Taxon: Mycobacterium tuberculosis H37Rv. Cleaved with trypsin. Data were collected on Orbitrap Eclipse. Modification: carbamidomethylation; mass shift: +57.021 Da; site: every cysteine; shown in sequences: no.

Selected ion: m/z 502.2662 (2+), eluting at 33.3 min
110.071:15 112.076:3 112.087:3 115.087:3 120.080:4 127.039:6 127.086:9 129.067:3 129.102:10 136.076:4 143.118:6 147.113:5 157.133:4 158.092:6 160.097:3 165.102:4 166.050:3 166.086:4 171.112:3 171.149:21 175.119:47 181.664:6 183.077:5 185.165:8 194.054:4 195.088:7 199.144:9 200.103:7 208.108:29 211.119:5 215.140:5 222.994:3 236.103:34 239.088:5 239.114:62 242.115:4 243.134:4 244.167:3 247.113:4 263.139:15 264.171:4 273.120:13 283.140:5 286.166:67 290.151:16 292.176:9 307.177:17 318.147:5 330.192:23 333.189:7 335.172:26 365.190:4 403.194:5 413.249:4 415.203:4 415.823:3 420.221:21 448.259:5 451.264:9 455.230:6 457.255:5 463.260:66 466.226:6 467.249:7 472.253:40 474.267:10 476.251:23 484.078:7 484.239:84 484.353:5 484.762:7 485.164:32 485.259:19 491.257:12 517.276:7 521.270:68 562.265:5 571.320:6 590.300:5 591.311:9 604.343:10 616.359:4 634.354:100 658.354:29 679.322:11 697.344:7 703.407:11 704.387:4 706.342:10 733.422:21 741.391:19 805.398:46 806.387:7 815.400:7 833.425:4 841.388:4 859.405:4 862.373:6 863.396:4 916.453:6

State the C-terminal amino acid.
R, arginine.

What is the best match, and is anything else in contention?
{"VVM[+15.9949]SVPAER": "firm"}

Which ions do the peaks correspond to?
112.087 (immonium R-NH3); 158.092 (y1-NH3); 171.149 (a2); 175.119 (y1); 199.144 (b2); 286.166 (y5++); 403.194 (y7++); 415.203 (b4-H2O); 455.230 (y4-NH3); 472.253 (y4); 571.320 (y5); 658.354 (y6); 741.391 (y7-CH4SO); 805.398 (y7)